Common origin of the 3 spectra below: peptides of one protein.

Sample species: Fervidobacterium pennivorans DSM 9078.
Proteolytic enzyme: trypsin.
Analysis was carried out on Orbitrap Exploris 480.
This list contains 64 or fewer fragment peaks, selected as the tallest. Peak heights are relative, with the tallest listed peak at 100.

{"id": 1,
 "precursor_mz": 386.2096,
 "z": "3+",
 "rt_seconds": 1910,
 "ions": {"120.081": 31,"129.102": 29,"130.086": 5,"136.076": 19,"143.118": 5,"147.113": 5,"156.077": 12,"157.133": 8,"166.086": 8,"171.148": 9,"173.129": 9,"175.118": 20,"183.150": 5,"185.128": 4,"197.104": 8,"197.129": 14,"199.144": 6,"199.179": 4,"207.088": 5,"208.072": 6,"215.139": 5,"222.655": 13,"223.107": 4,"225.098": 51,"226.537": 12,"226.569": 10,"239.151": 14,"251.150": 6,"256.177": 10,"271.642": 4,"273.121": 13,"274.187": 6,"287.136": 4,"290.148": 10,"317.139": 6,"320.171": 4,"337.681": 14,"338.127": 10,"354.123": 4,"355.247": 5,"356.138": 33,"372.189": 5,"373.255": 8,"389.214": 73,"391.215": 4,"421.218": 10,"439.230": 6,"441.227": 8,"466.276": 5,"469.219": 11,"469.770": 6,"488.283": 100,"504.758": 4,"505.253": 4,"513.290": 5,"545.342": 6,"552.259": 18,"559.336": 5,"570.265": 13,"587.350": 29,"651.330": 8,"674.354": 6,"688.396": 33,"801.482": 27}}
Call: MSHITVVVRD
Certainty: 99%
Peak labels:
171.148 internal VV-CO
197.104 internal SH-CO
197.129 internal IT-H2O
199.144 internal VV
207.088 internal SH-H2O
215.139 internal IT
225.098 internal SH
251.150 internal HI
256.177 internal VR
273.121 y2-NH3
290.148 y2
338.127 b3-H2O
355.247 internal VVR
356.138 b3
372.189 y3-NH3
389.214 y3
439.230 internal SHIT
441.227 a4
469.219 b4
469.770 y8++
488.283 y4
513.290 y9++
552.259 b5-H2O
570.265 b5
587.350 y5
651.330 b6-H2O
688.396 y6
801.482 y7

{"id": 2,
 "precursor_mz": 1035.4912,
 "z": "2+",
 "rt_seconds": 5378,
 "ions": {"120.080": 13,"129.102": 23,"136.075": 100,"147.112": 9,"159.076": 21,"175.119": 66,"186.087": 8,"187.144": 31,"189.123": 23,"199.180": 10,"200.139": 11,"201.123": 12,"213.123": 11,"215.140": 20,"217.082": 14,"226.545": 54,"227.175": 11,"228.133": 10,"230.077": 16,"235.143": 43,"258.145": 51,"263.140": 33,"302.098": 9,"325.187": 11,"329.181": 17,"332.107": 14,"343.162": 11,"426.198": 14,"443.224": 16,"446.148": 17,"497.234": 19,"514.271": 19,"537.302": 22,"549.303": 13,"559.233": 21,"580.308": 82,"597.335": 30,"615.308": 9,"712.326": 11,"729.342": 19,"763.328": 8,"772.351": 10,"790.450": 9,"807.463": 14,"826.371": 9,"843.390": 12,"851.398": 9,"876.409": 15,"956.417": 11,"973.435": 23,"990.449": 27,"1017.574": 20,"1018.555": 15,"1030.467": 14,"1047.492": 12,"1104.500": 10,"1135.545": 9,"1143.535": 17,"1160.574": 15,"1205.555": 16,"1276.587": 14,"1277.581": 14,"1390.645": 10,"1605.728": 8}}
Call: SAVANATNNFGLSEDNLYVA
Certainty: 99%
Peak labels:
120.080 immonium F
136.075 immonium Y
159.076 b2
189.123 y2
258.145 b3
329.181 b4
332.107 internal SED
343.162 internal DNL
426.198 b5-NH3
443.224 b5
446.148 internal SEDN
497.234 b6-NH3
514.271 b6
615.308 b7
712.326 b8-NH3
729.342 b8
826.371 b9-NH3
843.390 b9
973.435 b10-NH3
990.449 b10
1030.467 b11-NH3
1047.492 b11
1143.535 b12-NH3
1160.574 b12
1605.728 b16

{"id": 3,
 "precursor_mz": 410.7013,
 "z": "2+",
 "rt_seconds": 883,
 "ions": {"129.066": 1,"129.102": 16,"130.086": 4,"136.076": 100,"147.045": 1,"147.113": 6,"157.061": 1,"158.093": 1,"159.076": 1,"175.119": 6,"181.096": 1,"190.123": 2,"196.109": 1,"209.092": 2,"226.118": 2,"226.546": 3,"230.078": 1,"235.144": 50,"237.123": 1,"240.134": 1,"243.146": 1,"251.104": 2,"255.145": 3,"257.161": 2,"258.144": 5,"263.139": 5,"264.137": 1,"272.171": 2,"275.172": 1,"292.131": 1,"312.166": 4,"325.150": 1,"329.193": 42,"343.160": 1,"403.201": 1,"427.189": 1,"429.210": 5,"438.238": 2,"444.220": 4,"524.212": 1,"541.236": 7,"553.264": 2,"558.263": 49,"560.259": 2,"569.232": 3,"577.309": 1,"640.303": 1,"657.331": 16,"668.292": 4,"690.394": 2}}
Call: YVNDGPR
Certainty: 99%
Peak labels:
136.076 immonium Y
158.093 y1-NH3
175.119 y1
230.078 internal ND
235.144 a2
255.145 y2-NH3
263.139 b2
272.171 y2
312.166 y3-NH3
329.193 y3
427.189 y4-NH3
444.220 y4
541.236 y5-NH3
558.263 y5
640.303 y6-NH3
657.331 y6

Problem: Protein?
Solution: Large ribosomal subunit protein uL22 (rplV, H9UD92).

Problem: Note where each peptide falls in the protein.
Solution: SAVANATNNFGLSEDNLYVA (81-100), YVNDGPR (103-109), MSHITVVVRD (128-137).

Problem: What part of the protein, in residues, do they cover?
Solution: 37 out of 149 residues (25%).